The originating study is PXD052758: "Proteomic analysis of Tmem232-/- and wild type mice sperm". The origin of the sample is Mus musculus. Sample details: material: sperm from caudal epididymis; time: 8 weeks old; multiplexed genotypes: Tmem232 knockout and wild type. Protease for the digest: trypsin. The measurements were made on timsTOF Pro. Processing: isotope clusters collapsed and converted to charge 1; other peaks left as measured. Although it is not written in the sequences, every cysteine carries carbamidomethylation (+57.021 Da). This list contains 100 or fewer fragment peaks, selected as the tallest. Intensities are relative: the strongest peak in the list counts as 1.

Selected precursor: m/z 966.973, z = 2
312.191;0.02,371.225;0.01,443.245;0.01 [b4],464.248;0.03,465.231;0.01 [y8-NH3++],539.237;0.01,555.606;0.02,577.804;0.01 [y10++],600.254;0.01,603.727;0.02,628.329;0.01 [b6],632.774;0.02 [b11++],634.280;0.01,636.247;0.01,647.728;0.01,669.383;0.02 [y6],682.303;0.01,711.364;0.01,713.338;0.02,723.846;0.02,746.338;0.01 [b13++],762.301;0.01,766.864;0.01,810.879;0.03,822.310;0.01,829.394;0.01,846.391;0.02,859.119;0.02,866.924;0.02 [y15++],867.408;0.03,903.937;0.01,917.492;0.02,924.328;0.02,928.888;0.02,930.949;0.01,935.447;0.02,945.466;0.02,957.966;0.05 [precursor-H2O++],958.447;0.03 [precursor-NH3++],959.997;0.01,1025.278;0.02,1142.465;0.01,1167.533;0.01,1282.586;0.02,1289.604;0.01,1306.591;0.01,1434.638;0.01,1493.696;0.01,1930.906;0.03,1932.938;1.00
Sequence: SLLEGQEAHYNNLPTPK, carrying a sodium ion in place of a proton (+21.982 Da) at an undetermined site, probability 0.40